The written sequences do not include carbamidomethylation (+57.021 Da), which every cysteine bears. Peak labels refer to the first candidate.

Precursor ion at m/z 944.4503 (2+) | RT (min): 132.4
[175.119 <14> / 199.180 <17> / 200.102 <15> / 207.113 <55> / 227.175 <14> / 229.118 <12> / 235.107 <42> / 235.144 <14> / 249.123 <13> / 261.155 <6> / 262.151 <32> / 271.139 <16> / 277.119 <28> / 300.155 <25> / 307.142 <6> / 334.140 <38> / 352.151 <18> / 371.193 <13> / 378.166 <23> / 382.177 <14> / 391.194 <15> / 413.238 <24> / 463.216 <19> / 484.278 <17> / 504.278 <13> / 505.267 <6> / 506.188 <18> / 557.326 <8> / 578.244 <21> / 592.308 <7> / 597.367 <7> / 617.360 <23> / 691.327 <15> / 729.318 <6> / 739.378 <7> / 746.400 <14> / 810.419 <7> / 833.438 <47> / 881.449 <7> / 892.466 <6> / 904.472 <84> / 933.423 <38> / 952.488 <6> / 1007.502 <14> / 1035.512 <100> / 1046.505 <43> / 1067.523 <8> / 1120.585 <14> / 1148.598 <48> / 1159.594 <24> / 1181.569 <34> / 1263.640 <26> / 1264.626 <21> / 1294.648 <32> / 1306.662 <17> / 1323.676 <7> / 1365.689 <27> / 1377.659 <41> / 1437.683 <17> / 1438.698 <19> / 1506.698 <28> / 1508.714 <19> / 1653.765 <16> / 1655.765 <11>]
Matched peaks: 175.119 -> y1, 199.180 -> int LL-CO, 207.113 -> a2, 227.175 -> int LL, 229.118 -> int DL, 235.107 -> b2, 249.123 -> int FE-CO, 262.151 -> y2, 277.119 -> int FE, 382.177 -> b3, 391.194 -> y3, 504.278 -> y4, 506.188 -> int FEND, 617.360 -> y5, 746.400 -> y6, 833.438 -> y7, 904.472 -> y8, 1035.512 -> y9, 1148.598 -> y10, 1263.640 -> y11, 1377.659 -> y12, 1506.698 -> y13, 1653.765 -> y14
What it could be:
1) SFFENDLMASELLESR, 90%
Mods: none | Formula: C82H126N20O29S | Theoretical neutral mass: 1886.8720 Da | Error: +7.4 ppm | Share of listed intensity explained: 51% | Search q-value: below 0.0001 | From protein: Heat-shock protein (B9G79_05360, A0A1Z3N6F8) | Protein positions: 193-208 | Observed mass: 1886.886 Da | Residues the ladder does not order: S1-F2

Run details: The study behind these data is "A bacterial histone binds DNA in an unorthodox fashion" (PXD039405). Sample conditions: organism: Bdellovibrio bacteriovorus; material: cells; extract: whole cell extract; method: Q Exactive, HCD, 120 min gradient. The proteins underwent trypsin digestion. The data were collected using HCD fragmentation.